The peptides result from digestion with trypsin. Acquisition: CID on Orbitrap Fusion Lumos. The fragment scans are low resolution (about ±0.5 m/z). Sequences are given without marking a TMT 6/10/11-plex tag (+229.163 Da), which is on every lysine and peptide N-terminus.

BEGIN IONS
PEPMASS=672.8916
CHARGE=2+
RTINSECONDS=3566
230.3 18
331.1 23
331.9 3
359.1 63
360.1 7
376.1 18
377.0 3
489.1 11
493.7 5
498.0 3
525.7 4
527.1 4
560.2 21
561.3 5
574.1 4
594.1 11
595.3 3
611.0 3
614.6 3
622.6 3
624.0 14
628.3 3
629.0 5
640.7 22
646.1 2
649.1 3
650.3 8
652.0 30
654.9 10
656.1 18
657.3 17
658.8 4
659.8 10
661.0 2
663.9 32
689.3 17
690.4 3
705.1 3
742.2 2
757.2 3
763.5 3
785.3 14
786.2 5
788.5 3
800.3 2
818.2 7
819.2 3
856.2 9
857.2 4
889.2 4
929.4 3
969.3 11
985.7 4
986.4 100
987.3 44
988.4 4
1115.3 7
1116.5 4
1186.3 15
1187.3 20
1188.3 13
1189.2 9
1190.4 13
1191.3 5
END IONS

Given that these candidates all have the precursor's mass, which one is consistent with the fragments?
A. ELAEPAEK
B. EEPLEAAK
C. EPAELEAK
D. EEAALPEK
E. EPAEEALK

E, peptide EPAEEALK. How many b and y ions match? 5 for A, 6 for B, 10 for C, 7 for D and 14 for E.

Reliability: high
Peaks accounted for: a1 at 331.1; b1 at 359.1; b1+i at 360.1; y1 at 376.1; y1+i at 377.0; y2 at 489.1; y7^2 at 493.7; b3 at 527.1; y3 at 560.2; y3+i at 561.3; a4 at 628.3; b4 at 656.1; parent-18^2 at 663.9; y4 at 689.3; y4+i at 690.4; a5 at 757.2; b5 at 785.3; b5+i at 786.2; y5-18 at 800.3; y5 at 818.2; y5+i at 819.2; b6 at 856.2; b6+i at 857.2; y6 at 889.2; b7 at 969.3; y7 at 986.4; y7+i at 987.3